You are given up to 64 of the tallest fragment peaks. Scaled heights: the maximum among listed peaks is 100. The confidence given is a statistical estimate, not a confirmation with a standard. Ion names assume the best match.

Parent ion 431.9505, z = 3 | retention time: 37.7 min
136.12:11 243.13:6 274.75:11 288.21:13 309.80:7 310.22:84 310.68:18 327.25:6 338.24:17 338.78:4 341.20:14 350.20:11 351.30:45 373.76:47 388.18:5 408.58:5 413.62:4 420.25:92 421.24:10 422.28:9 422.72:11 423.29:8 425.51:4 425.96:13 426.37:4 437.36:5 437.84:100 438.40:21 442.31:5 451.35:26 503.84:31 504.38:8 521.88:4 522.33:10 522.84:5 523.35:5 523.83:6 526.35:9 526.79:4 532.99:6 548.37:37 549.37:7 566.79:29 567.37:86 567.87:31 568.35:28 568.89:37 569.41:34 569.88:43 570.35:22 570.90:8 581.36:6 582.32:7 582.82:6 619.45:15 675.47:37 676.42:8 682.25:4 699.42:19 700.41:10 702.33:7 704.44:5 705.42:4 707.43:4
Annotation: 274.75 is y(2)(2+), 338.24 is b(4)(2+), 373.76 is b(5)(2+), 422.72 is b(6)(2+), 451.35 is y(1), 548.37 is y(2), 549.37 is y(2) M+1, 619.45 is y(3), 675.47 is b(4)
Best match: [TMTpro]-ISLGAPK[TMTpro], probable, 90%
Mods: a TMTpro tag on the N-terminus and a TMTpro tag on K7; Intensity explained: 17%; Cleavages seen: 3 of 6; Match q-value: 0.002; Taxon: Homo sapiens; Order not fixed by the main ion series: I1-G4

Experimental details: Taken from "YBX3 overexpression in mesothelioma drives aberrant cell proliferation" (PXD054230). The sample originates from Homo sapiens. Experimental condition: material: cultured cells; mixed conditions: mesothelioma patient-derived cell lines 7T, 8T, 13T and healthy primary control cells. Protease: trypsin. Instrument: Orbitrap Fusion Lumos (fragmentation by CID). Fragment masses are of low resolution, good to about 0.5 m/z.